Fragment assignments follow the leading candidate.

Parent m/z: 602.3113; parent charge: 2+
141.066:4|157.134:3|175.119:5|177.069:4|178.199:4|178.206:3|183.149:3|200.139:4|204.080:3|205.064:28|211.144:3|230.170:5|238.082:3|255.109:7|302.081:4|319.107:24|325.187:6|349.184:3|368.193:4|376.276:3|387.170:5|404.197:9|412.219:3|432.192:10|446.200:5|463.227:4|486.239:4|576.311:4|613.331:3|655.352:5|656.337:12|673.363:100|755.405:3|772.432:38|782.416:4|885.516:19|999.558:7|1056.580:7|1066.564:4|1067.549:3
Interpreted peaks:
673.363: y6
772.432: y7
205.064: b2
319.107: b3
885.516: y8
656.337: y6-NH3
432.192: b4
404.197: a4
255.109: b3-CH4SO
999.558: y9
1056.580: y10
325.187: int(PLN)
175.119: y1
655.352: y6-H2O
446.200: y4-NH3
368.193: b4-CH4SO
463.227: y4
302.081: b3-NH3
576.311: y5
177.069: a2
141.066: b2-CH4SO
755.405: y7-NH3
412.219: int(PLNS)
211.144: int(PL)
183.149: int(PL-CO)
349.184: y3
Peptide: M[Oxidation]GNIVPLNSSR
Confidence in the match: 0.99
PTMs: oxidation on M1 | Intensity explained: 86% | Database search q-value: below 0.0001 | Species: Mus musculus

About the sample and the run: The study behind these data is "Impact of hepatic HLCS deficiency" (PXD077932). Sampled organism(s): Mus musculus. Sample conditions: run type: fraction series; material: liver; genotype: Hlcs floxed; time: 24 h fasted; tmt mix: eGFP-injected control and iCre-injected Hlcs liver knockout; fraction: 16. Protease: trypsin. The instrument in this experiment was Orbitrap Fusion Lumos; ions were fragmented by HCD.